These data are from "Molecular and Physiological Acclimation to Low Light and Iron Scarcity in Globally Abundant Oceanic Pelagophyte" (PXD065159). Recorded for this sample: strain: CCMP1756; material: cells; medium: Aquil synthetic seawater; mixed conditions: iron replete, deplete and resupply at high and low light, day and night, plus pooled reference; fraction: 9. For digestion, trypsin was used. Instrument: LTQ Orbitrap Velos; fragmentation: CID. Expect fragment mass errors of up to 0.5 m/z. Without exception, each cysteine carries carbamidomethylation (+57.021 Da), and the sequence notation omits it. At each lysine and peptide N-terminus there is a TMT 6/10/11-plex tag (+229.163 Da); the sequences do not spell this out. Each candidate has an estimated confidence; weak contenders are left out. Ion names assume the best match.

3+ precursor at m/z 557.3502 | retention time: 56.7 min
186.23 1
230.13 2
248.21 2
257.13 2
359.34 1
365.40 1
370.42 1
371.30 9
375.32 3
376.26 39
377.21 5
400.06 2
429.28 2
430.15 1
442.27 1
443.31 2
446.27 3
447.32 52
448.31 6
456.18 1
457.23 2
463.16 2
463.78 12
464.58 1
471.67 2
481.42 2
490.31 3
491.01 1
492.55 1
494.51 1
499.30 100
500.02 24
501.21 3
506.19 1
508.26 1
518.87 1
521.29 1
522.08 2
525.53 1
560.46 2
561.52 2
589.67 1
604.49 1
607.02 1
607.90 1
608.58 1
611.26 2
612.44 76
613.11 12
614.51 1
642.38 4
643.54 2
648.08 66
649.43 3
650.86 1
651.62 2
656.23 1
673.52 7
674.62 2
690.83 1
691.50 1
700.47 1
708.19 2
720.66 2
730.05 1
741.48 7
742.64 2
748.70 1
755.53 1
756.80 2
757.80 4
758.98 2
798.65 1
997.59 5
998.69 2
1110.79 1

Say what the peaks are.
- 376.26: y1 +K
- 447.32: y2 +A
- 560.46: y3 +L
- 673.52: y4 +L
- 642.38: b4
- 741.48: b5 +V
- 371.30: b5²⁺
- 463.78: b7²⁺ +GQ
- 997.59: b8 +A
- 499.30: b8²⁺
- 612.44: b10²⁺ +LL
- 648.08: b11²⁺ +A
- 490.31: b8-H2O²⁺
- 377.21: y1 isotope
- 448.31: y2 isotope
- 643.54: b4 isotope
- 674.62: y4 isotope
- 742.64: b5 isotope
- 998.69: b8 isotope

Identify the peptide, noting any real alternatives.
INNAVGQALLAK 99%

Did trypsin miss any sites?
Zero missed sites.

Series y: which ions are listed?
y1, y2, y3 and y4.